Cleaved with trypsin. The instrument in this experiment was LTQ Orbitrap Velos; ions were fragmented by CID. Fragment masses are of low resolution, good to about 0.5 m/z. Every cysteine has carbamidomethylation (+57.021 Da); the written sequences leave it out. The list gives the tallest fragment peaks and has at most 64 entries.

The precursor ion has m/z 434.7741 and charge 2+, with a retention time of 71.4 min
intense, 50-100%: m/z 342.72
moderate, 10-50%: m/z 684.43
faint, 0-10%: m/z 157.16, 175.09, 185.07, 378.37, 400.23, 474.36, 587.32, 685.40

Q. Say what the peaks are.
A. 175.09 = y1 +R, 474.36 = y3 +IW, 587.32 = y4 +I, 684.43 = y5 +P, 342.72 = y5²⁺, 185.07 = b2 +IA, 685.40 = y5 M+1

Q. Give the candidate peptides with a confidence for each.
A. {"IAPIIWR": "secure"}

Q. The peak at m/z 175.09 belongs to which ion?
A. The signal at m/z 175.09 corresponds to y1, namely the last residue (R), charge 1+.